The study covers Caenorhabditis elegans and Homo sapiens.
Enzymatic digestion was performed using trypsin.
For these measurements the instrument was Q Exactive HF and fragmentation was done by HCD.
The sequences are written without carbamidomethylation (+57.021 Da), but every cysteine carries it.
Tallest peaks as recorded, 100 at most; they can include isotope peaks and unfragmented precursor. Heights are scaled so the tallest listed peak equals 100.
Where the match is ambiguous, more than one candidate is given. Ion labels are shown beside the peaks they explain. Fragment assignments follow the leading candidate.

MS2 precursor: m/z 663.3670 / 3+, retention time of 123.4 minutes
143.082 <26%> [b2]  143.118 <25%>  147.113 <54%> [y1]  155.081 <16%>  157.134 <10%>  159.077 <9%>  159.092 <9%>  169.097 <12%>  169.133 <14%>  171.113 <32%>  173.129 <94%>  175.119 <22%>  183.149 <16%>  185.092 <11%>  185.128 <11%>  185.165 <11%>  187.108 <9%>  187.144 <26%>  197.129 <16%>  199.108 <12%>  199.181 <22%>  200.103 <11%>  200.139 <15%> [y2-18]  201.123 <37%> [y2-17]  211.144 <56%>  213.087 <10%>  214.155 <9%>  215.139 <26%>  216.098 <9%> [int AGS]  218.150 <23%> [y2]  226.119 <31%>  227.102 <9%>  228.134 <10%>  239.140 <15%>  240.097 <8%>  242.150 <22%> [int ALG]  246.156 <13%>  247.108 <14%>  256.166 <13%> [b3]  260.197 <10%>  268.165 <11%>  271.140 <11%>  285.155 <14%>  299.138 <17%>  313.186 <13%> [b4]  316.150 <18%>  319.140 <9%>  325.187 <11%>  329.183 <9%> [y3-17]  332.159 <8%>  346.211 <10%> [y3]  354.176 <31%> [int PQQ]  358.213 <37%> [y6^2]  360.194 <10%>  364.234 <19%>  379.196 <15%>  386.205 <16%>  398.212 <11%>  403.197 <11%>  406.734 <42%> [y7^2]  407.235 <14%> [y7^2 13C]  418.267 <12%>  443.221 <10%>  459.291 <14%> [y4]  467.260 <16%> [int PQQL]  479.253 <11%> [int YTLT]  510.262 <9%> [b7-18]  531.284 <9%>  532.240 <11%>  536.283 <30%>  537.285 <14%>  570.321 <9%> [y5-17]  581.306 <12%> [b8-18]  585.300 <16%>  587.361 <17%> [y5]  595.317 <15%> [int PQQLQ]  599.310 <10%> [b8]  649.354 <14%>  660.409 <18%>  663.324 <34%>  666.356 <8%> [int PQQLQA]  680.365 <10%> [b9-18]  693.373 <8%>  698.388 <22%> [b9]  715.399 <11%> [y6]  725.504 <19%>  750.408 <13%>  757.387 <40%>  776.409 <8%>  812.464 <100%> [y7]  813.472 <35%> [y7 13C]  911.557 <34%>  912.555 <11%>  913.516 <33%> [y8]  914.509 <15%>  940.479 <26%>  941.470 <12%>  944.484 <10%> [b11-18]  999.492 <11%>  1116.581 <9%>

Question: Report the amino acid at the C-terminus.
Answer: K (lysine).

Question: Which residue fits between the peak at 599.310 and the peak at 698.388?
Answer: Gap 99.078: valine (V), residue mass 99.068.

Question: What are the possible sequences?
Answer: AALGAGSAVYTLTPQQLQAK
P(correct): 0.99